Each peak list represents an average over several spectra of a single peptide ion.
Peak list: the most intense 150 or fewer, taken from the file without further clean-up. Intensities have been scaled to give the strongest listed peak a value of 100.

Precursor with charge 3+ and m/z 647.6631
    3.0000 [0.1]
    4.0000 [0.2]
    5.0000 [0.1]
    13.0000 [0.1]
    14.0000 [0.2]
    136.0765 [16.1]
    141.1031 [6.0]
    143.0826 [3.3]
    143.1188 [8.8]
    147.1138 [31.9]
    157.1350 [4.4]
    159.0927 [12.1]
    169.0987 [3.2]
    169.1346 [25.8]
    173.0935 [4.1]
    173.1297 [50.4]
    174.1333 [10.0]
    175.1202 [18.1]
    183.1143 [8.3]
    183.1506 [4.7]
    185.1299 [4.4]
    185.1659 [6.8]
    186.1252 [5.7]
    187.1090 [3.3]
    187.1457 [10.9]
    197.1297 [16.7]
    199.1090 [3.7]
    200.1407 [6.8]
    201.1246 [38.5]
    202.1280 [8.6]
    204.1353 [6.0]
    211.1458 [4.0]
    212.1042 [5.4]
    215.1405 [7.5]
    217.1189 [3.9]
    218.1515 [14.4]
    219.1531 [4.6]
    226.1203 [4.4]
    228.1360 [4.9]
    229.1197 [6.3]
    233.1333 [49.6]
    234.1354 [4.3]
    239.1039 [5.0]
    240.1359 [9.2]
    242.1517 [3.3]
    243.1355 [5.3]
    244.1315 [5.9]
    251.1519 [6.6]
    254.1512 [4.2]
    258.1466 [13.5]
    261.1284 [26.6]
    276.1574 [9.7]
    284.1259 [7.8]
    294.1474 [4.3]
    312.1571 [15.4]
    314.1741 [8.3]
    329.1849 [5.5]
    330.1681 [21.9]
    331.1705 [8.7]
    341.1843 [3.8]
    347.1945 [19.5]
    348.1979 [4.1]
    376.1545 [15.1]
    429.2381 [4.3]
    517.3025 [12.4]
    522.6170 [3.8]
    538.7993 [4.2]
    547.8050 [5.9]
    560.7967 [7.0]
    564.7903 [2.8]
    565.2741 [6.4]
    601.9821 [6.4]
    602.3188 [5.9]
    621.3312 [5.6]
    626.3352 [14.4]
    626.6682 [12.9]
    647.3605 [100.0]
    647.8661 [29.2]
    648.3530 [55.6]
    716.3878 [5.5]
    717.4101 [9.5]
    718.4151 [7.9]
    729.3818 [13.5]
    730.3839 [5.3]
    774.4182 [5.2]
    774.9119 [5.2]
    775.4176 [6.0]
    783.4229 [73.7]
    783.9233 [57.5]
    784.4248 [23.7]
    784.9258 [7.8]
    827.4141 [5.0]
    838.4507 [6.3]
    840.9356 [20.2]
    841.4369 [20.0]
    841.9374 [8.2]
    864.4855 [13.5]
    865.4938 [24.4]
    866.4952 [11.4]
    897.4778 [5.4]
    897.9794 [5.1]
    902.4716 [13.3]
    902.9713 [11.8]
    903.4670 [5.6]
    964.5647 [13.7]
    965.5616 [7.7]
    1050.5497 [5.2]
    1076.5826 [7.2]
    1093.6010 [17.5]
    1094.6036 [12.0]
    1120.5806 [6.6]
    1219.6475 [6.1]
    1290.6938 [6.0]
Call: M[Oxidation]LDPNLLRNEPDAVAEK (almost certain, 99%)
PTMs: oxidation on M1; Formula: C82H137N23O29S; Protein: Serine--tRNA ligase (serS, P0A8L1); Residues: 1-17; Taxon: Escherichia coli
Peaks accounted for: y(1) at 147.1138; y(2) at 276.1574; y(3) at 347.1945; y(5) at 517.3025; y(7) at 729.3818; y(10) 2+ at 564.7903; y(11) 2+ at 621.3312; y(14) 2+ at 783.4229; y(14) 3+ at 522.6170; y(15) 2+ at 840.9356; y(16) 2+ at 897.4778; b(2) at 261.1284; b(3) at 376.1545; y(2)-H2O at 258.1466; y(3)-H2O at 329.1849; y(3)-NH3 at 330.1681; y(4)-NH3 at 429.2381; y(14)-H2O 2+ at 774.4182; b(2)-CH4SO at 197.1297; b(3)-CH4SO at 312.1571; a(2) at 233.1333; precursor-CH4SO 3+ at 626.3352; internal AVA at 242.1517; internal PDA at 284.1259; a(2) isotope at 234.1354; y(3)-NH3 isotope at 331.1705; y(3) isotope at 348.1979; precursor-CH4SO 3+ isotope at 626.6682; y(7) isotope at 730.3839; y(14)-H2O 2+ isotope at 774.9119; y(14)-H2O 2+ 2nd isotope at 775.4176; y(14) 2+ isotope at 783.9233; y(14) 2+ 2nd isotope at 784.4248; y(14) 2+ 3rd isotope at 784.9258; y(15) 2+ isotope at 841.4369; y(15) 2+ 2nd isotope at 841.9374; y(16) 2+ isotope at 897.9794

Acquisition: The sample was prepared from Escherichia coli. Fragmentation: HCD.